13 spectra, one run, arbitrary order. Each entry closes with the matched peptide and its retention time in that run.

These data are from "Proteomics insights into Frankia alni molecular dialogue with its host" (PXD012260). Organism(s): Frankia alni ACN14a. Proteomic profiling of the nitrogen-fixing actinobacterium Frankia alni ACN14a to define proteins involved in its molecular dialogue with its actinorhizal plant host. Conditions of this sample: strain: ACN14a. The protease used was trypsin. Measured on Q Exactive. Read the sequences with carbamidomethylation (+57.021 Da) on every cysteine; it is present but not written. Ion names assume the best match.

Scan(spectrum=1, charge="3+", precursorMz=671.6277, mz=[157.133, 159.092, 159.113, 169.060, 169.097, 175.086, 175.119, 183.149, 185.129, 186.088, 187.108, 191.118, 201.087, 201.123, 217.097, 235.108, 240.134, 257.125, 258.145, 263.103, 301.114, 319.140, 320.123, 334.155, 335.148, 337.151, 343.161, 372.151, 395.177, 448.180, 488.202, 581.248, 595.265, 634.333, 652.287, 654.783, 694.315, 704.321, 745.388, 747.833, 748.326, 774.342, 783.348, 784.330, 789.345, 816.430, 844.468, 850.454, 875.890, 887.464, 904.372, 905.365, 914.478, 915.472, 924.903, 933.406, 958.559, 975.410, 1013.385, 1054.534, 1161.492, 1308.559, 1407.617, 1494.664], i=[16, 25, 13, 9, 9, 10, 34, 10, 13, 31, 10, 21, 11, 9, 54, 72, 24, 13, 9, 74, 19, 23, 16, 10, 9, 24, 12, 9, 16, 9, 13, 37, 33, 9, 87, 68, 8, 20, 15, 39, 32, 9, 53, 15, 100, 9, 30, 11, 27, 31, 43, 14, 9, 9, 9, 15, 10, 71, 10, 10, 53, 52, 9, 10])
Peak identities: y1 +R 175.119 | y4 +PCY 595.265 | y5 +G 652.287 | y6 +H 789.345 | y6 2+ 395.177 | y7 +D 904.372 | y8 +A 975.410 | y9 +W 1161.492 | y9 2+ 581.248 | y10 +F 1308.559 | y10 2+ 654.783 | y11 +V 1407.617 | y11 2+ 704.321 | y12 +S 1494.664 | y12 2+ 747.833 | y13 2+ +A 783.348 | y15 2+ +GQ 875.890 | y16 2+ +D 933.406 | b2 +FD 263.103 | b3 +G 320.123 | b4 +Q 448.180 | y13-H2O 2+ 774.342 | a2 235.108 | internal-SV-CO 159.113 | internal-SV-H2O 169.097 | internal-GQ 186.088 | internal-SV 187.108 | internal-ASV-H2O 240.134 | internal-GQA 257.125 | internal-ASV 258.145 | internal-DGQ 301.114 | internal-FW 334.155 | internal-DGQA 372.151 | imm(W) 159.092
Peptide call: FDGQASVFWADHGPCYR
ID confidence: 0.99
Recorded at 45.9 min

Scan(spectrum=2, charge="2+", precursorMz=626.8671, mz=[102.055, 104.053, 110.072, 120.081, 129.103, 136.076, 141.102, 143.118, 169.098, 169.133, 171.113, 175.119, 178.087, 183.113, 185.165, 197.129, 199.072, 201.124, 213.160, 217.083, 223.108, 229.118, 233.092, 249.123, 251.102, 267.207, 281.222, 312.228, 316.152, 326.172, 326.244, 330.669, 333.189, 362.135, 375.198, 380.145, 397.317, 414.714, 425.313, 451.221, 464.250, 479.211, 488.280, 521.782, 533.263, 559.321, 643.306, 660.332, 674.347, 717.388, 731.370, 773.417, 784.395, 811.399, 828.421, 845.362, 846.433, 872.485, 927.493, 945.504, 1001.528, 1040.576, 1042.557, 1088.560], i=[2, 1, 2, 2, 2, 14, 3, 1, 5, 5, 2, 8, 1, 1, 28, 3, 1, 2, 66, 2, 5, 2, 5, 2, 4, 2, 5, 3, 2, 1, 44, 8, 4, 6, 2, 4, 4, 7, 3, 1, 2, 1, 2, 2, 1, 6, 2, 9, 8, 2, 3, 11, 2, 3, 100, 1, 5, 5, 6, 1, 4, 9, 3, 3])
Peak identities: y1 +R 175.119 | y3 +TG 333.189 | y6 +PTE 660.332 | y6 2+ 330.669 | y7 +A 731.370 | y8 +P 828.421 | y8 2+ 414.714 | y9 +V 927.493 | y9 2+ 464.250 | y10 +L 1040.576 | b2 +IV 213.160 | b3 +L 326.244 | b4 +V 425.313 | y6-NH3 643.306 | y8-NH3 811.399 | a2 185.165 | a4 397.317 | internal-PA-CO 141.102 | internal-PA 169.098 | internal-VP-CO 169.133 | internal-VP 197.129 | internal-VLV 312.228 | imm(E) 102.055
Peptide call: IVLVPAPTETGR
ID confidence: 0.99
Apparently also in the isolation window: YSEVVDALAER (2+, m/z 626.31): b2 251.102 | y3 375.198 | b3 380.145 | b4 479.211 | y4 488.280 | y5 559.321 | y6 674.347 | y7 773.417 | y8 872.485 | y9 1001.528 | y10 1088.560
Recorded at 41.5 min

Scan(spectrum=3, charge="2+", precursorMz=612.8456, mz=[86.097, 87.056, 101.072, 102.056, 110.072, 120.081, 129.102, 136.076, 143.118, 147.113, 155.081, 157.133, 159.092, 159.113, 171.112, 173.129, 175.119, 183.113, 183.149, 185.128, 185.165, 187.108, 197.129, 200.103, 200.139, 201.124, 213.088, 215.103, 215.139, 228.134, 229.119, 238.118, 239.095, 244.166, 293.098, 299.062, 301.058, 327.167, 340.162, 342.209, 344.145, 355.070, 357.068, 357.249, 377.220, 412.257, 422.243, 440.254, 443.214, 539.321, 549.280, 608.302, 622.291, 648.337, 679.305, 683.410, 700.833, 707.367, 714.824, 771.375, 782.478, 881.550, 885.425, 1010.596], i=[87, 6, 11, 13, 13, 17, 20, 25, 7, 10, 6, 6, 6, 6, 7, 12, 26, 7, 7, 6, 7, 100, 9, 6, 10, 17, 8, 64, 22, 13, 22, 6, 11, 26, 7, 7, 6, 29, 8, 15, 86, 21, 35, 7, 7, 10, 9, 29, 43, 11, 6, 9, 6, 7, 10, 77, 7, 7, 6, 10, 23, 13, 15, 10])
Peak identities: y1 +K 147.113 | y2 +P 244.166 | y3 +L 357.249 | y7 683.410 | y7 2+ 342.209 | y8 +V 782.478 | y9 +V 881.550 | y10 +E 1010.596 | b2 +DV 215.103 | b3 +E 344.145 | b4 +V 443.214 | y1-H2O 129.102 | a2 187.108 | internal-AL-CO 157.133 | internal-AL 185.128 | internal-VP 197.129 | internal-VE-CO 201.124 | internal-VE 229.119 | internal-PSAA 327.167 | internal-PSAAL 440.254 | imm(L/I) 86.097 | imm(E) 102.056
Peptide call: DVEVVPSAALPK
ID confidence: 0.99
Recorded at 45.8 min

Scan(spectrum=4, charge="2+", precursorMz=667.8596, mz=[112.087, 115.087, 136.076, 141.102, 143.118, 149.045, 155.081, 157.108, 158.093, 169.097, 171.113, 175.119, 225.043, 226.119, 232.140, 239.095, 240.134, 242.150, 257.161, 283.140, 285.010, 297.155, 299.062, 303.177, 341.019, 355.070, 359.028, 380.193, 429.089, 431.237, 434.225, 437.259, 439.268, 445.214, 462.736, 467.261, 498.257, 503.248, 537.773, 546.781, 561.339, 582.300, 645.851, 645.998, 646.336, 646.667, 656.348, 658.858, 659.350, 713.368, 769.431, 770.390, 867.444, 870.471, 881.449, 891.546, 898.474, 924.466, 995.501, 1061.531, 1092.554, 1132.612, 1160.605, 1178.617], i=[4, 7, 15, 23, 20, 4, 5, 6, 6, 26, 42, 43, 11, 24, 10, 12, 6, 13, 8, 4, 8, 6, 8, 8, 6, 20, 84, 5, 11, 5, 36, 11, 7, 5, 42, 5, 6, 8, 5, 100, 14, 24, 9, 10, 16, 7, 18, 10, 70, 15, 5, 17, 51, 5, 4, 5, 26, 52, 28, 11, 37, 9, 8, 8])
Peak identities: y1 +R 175.119 | y2 +G 232.140 | y3 +A 303.177 | y4 +Q 431.237 | y6 +PQ 656.348 | y7 +G 713.368 | y8 +G 770.390 | y9 +P 867.444 | y9 2+ 434.225 | y10 +G 924.466 | y10 2+ 462.736 | y11 +A 995.501 | y11 2+ 498.257 | y12 +P 1092.554 | y12 2+ 546.781 | y13 2+ +A 582.300 | b2 +GI 171.113 | b3 +A 242.150 | b6 +PAG 467.261 | y1-H2O 157.108 | y1-NH3 158.093 | a2 143.118 | a6 439.268 | internal-AP-CO 141.102 | internal-GP 155.081 | internal-AP 169.097 | internal-PQ 226.119 | internal-APA 240.134 | internal-GPQ 283.140 | internal-APAG 297.155 | internal-PAGPG 380.193 | imm(R-NH3) 112.087
Peptide call: GIAPAGPGGPQQAGR with an M+1 precursor
ID confidence: 0.90
Apparently also in the isolation window: RAQQLTAEYVR (2+, m/z 667.86): b7 769.431 | b8 898.474 | b9 1061.531 | b10 1160.605 | y10 1178.617
Recorded at 22.1 min

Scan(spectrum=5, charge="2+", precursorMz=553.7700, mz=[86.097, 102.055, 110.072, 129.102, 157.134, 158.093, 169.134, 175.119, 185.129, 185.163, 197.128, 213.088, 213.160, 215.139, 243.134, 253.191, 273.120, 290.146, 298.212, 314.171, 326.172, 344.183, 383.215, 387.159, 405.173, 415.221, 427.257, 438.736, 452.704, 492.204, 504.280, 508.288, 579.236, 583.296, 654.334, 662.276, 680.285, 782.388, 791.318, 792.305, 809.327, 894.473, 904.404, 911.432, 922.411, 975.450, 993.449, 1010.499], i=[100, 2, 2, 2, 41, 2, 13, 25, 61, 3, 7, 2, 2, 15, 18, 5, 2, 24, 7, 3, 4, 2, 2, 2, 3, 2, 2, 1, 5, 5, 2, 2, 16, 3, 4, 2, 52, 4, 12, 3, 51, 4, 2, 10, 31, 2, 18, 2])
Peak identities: y1 +R 175.119 | y2 +D 290.146 | y3 +D 405.173 | y4 +S 492.204 | y5 +S 579.236 | y6 +T 680.285 | y7 +E 809.327 | y8 +I 922.411 | y9 +A 993.449 | b2 +IA 185.129 | b3 +I 298.212 | b4 +E 427.257 | y1-NH3 158.093 | y2-NH3 273.120 | y3-H2O 387.159 | y6-H2O 662.276 | y7-H2O 791.318 | y7-NH3 792.305 | y8-H2O 904.404 | y8-H2O 2+ 452.704 | a2 157.134 | internal-IE-CO 215.139 | internal-IE 243.134 | internal-AIE 314.171 | internal-IET-H2O 326.172 | internal-IET 344.183 | internal-AIET 415.221 | imm(L/I) 86.097 | imm(E) 102.055
Peptide call: IAIETSSDDR
ID confidence: 0.99
Recorded at 22.9 min

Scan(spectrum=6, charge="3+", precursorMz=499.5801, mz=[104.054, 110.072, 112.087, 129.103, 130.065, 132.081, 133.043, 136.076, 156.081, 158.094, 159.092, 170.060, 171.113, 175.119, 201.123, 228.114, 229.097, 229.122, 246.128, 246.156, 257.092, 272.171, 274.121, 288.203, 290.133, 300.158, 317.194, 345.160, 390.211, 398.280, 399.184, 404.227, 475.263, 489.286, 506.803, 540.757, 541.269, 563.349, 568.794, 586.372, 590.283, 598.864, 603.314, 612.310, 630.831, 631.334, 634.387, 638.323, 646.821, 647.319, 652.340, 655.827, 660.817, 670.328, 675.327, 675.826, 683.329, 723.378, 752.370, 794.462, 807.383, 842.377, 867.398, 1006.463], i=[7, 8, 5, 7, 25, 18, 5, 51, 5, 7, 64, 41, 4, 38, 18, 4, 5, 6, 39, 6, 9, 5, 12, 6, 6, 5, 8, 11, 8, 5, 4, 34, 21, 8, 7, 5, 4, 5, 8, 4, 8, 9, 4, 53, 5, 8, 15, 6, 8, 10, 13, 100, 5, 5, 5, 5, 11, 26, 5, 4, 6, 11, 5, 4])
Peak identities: y1 +R 175.119 | y2 +A 246.156 | y3 +A 317.194 | y4 +S 404.227 | y5 +A 475.263 | y6 +Y 638.323 | y7 +N 752.370 | y8 +D 867.398 | y10 2+ +IR 568.794 | y11 2+ +S 612.310 | y12 2+ +S 655.827 | b2 +WS 274.121 | y1-NH3 158.094 | y9-NH3 1006.463 | y12-H2O 2+ 646.821 | y12-NH3 2+ 647.319 | b7-NH3 842.377 | internal-SI 201.123 | imm(R-NH3) 112.087 | imm(Y) 136.076 | imm(W) 159.092
Peptide call: WSSIRDNYASAAR
ID confidence: 0.99
Recorded at 26.4 min

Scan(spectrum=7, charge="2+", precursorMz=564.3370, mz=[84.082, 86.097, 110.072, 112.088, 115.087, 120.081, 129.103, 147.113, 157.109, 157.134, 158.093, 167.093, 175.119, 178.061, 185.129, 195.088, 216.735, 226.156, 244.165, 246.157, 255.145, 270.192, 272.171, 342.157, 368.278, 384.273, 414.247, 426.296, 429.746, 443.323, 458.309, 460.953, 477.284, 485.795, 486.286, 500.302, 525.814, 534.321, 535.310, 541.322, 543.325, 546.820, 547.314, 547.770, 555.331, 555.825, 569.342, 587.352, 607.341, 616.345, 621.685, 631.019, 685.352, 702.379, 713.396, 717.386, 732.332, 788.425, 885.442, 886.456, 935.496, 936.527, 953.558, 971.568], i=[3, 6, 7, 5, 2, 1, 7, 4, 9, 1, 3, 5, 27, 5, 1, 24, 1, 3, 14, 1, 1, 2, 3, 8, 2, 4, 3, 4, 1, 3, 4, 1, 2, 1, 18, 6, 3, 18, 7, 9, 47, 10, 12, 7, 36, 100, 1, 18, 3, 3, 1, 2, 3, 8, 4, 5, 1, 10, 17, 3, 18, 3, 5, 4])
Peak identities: y1 +R 175.119 | y2 +A 246.157 | y4 +VL 458.309 | y5 +E 587.352 | y6 +D 702.379 | y7 2+ +R 429.746 | y8 +L 971.568 | y8 2+ 486.286 | b2 +RL 270.192 | b3 +R 426.296 | b4 +D 541.322 | b8 953.558 | b8 2+ 477.284 | y1-H2O 157.109 | y1-NH3 158.093 | y5-H2O 569.342 | y6-NH3 685.352 | b8-NH3 936.527 | parent-H2O 2+ 555.331 | parent-NH3 2+ 555.825 | internal-LA-CO 157.134 | internal-LA 185.129 | imm(L/I) 86.097 | imm(R-NH3) 112.088
Peptide call: RLRDEVLAR
ID confidence: 0.99
Apparently also in the isolation window: GHFATSGVTPR (2+, m/z 565.29): b2 195.088 | y2 272.171 | b3 342.157 | y6 616.345 | y7 717.386 | y8 788.425 | y9 935.496
Recorded at 17.2 min

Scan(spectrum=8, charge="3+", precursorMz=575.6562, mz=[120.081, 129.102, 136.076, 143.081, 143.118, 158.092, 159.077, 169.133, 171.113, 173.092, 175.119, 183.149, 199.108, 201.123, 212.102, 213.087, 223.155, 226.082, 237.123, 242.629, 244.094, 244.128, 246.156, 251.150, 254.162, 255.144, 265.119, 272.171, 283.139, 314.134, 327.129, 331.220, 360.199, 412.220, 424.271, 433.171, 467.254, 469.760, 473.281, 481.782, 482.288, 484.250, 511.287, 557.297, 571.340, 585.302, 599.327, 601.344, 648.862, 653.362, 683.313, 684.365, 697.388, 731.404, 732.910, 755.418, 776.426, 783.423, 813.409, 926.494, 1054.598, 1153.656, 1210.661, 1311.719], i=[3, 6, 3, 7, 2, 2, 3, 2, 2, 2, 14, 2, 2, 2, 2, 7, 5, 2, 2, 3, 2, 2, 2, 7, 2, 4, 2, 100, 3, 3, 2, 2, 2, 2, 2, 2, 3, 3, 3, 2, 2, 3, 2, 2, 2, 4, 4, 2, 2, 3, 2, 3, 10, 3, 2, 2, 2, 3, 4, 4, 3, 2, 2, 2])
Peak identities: y1 +R 175.119 | y2 +P 272.171 | y4 +PD 484.250 | y4 2+ 242.629 | y5 +T 585.302 | y6 +V 684.365 | y7 +E 813.409 | y8 +L 926.494 | y10 +VK 1153.656 | b2 +AA 143.081 | b3 +T 244.128 | y1-NH3 158.092 | y2-H2O 254.162 | y2-NH3 255.144 | y14-NH3 2+ 732.910 | y15-NH3 2+ 783.423 | b4-H2O 283.139 | b8-H2O 653.362 | internal-GL-CO 143.118 | internal-TG 159.077 | internal-GL 171.113 | internal-AT 173.092 | internal-TP 199.108 | internal-VT 201.123 | internal-PD 213.087 | internal-TPD 314.134
Peptide call: AATGTGLVKLEVTPDPR
ID confidence: 0.99
Recorded at 39.1 min

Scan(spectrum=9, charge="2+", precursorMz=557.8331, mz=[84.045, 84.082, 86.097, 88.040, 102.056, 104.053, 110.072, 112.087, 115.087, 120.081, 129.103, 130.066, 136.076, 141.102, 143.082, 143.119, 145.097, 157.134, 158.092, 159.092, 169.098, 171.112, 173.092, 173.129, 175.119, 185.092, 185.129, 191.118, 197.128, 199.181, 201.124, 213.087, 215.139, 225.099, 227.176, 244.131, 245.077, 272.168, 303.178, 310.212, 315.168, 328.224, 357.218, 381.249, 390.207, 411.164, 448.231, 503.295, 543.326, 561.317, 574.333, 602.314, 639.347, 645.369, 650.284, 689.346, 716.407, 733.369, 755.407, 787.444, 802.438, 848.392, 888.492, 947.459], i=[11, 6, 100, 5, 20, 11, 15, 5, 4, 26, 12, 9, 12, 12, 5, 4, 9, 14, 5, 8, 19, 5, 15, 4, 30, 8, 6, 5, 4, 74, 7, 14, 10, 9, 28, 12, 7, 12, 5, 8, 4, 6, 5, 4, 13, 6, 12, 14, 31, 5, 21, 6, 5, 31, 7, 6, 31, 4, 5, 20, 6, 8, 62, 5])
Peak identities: y1 +R 175.119 | y3 +AG 303.178 | y4 +S 390.207 | y5 +L 503.295 | y6 +A 574.333 | y7 +A 645.369 | y8 +A 716.407 | y9 +A 787.444 | y10 +T 888.492 | b2 +LI 227.176 | b3 +T 328.224 | y1-NH3 158.092 | b3-H2O 310.212 | b4-H2O 381.249 | a2 199.181 | internal-AA-CO 115.087 | internal-AA 143.082 | internal-TA-CO 145.097 | internal-AL-CO 157.134 | internal-TA 173.092 | internal-LS-CO 173.129 | internal-AL 185.129 | internal-IT-H2O 197.128 | internal-LS 201.124 | internal-IT 215.139 | internal-TAA 244.131 | internal-TAAA 315.168 | imm(L/I) 86.097 | imm(R-NH3) 112.087
Peptide call: LITAAAALSAGR
ID confidence: 0.99
Recorded at 40.5 min

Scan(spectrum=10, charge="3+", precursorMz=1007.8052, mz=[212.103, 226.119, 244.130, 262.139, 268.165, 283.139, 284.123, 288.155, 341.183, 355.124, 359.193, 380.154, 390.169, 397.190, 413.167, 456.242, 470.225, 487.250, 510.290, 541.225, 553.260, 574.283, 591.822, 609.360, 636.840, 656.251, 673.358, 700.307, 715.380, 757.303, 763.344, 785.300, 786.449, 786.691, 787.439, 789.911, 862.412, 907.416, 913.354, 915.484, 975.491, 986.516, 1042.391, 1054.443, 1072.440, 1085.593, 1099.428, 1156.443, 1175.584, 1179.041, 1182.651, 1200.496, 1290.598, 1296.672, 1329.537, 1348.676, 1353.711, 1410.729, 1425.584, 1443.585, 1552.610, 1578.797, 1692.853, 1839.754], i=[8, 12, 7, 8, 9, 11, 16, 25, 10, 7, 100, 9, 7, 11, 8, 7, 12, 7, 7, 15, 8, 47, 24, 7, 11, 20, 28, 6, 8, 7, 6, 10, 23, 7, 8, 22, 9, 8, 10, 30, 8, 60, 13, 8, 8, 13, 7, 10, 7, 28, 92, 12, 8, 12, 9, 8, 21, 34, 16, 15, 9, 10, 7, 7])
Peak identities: y2 +DK 262.139 | y3 +P 359.193 | y4 +Q 487.250 | y4 2+ 244.130 | y5 +S 574.283 | y6 +V 673.358 | y7 +L 786.449 | y8 +E 915.484 | y9 +A 986.516 | y10 +V 1085.593 | y11 +P 1182.651 | y11 2+ 591.822 | y12 +N 1296.672 | y13 +G 1353.711 | y14 +G 1410.729 | y16 +PA 1578.797 | y16 2+ 789.911 | y18 +GG 1692.853 | y20 2+ +QE 975.491 | b3 +SVT 288.155 | b5 +PA 456.242 | b7 +DE 700.307 | b10 +QDE 1072.440 | b11 +Q 1200.496 | b12 +E 1329.537 | b14 +GG 1443.585 | b19 1839.754 | y3-H2O 341.183 | y4-NH3 470.225 | b6-H2O 553.260 | b10-H2O 1054.443 | b14-H2O 1425.584 | internal-NP 212.103 | internal-QP 226.119 | internal-PVA 268.165 | internal-GGPA 283.139 | internal-PAD 284.123 | internal-PADE 413.167 | internal-PVAEL 510.290 | internal-PADEQ 541.225 | internal-PVAELV 609.360 | internal-PADEQD 656.251
Peptide call: SVTPADEQDEQEGGPAGGNPVAELVSQPDK
ID confidence: 0.99
Recorded at 51.2 min

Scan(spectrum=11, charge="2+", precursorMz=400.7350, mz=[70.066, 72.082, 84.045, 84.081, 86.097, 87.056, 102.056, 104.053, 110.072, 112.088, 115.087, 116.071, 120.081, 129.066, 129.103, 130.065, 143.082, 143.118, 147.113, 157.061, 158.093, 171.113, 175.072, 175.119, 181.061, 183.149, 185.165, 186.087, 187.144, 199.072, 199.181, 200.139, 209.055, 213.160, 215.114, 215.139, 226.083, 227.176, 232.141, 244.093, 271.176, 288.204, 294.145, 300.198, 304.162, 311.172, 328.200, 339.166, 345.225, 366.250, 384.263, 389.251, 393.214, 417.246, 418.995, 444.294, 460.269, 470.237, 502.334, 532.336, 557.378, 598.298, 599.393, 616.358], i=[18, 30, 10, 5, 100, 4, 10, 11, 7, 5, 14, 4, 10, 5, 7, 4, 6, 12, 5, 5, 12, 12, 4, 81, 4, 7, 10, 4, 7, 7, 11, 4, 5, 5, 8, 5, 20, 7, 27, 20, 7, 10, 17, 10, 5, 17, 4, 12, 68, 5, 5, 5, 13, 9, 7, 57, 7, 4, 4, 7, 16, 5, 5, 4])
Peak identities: y1 +R 175.119 | y2 +G 232.141 | y3 +L 345.225 | y4 +V 444.294 | y5 +I 557.378 | b2 +EN 244.093 | y1-NH3 158.093 | y2-NH3 215.114 | y3-NH3 328.200 | b2-H2O 226.083 | b3-H2O 339.166 | a1 102.056 | internal-LG-CO 143.118 | internal-LG 171.113 | internal-IV-CO 185.165 | internal-IV 213.160 | imm(V) 72.082 | imm(E-H2O) 84.045 | imm(L/I) 86.097 | imm(N) 87.056 | imm(R-NH3) 112.088
Peptide call: ENIVLGR
ID confidence: 0.90
Recorded at 28.9 min

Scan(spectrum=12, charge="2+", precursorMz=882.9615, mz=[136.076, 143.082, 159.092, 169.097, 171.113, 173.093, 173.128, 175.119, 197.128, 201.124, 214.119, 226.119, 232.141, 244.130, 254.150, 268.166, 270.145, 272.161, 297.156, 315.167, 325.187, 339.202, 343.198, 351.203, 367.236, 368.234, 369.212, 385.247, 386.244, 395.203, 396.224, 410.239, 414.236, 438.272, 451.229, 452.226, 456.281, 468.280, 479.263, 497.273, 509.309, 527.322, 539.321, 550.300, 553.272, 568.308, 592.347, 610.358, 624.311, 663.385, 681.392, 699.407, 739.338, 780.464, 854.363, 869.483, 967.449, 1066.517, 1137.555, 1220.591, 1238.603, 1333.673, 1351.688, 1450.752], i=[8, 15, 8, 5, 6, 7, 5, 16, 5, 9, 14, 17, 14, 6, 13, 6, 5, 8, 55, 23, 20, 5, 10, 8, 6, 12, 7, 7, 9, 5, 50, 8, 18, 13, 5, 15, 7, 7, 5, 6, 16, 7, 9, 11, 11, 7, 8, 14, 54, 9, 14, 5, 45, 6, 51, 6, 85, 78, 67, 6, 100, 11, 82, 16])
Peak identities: y1 +R 175.119 | y2 +G 232.141 | y3 +Y 395.203 | y4 +G 452.226 | y5 +T 553.272 | y6 +A 624.311 | y7 +D 739.338 | y8 +D 854.363 | y9 +L 967.449 | y10 +V 1066.517 | y11 +A 1137.555 | y12 +T 1238.603 | y13 +L 1351.688 | y14 +V 1450.752 | b2 +AA 143.082 | b3 +A 214.119 | b4 +T 315.167 | b5 +V 414.236 | b6 +L 527.322 | b8 +TA 699.407 | y12-H2O 1220.591 | y13-H2O 1333.673 | b4-H2O 297.156 | b5-H2O 396.224 | b6-H2O 509.309 | b7-H2O 610.358 | b8-H2O 681.392 | b9-H2O 780.464 | internal-AV 171.113 | internal-AT 173.093 | internal-TV-CO 173.128 | internal-TV 201.124 | internal-AAT-H2O 226.119 | internal-AAT 244.130 | internal-ATV-H2O 254.150 | internal-ATV 272.161 | internal-AATV 343.198 | internal-ATVL 385.247 | imm(Y) 136.076
Peptide call: AAATVLTAVLDDATGYGR
ID confidence: 0.99
Recorded at 58.4 min

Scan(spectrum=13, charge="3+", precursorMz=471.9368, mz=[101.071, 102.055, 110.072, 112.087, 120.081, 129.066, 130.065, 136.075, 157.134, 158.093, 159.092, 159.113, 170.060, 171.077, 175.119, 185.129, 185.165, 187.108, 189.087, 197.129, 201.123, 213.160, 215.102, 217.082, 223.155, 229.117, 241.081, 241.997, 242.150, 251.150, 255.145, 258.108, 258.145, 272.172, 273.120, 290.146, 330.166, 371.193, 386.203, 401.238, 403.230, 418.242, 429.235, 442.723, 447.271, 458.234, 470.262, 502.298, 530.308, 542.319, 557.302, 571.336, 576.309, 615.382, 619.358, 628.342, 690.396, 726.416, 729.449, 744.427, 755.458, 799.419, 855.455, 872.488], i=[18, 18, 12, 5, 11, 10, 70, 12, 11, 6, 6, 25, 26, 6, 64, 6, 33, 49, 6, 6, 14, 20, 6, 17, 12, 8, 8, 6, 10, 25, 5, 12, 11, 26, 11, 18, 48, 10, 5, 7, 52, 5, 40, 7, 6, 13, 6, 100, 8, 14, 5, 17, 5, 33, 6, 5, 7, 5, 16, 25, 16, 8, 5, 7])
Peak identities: y1 +R 175.119 | y2 +D 290.146 | y3 +I 403.230 | y4 +V 502.298 | y5 +I 615.382 | y6 +E 744.427 | y7 +Q 872.488 | b2 +TD 217.082 | b3 +I 330.166 | b4 +V 429.235 | b5 +I 542.319 | b7 +QE 799.419 | y1-NH3 158.093 | y2-NH3 273.120 | y3-NH3 386.203 | y6-H2O 726.416 | y7-NH3 855.455 | a2 189.087 | a4 401.238 | internal-IV-CO 185.165 | internal-DI-CO 201.123 | internal-IV 213.160 | internal-DI 229.117 | internal-IQ 242.150 | internal-QE 258.108 | internal-IQE 371.193 | internal-VIQE 470.262 | imm(Q) 101.071 | imm(E) 102.055 | imm(R-NH3) 112.087
Peptide call: TDIVIQEIVIDR
ID confidence: 0.99
Recorded at 54.6 min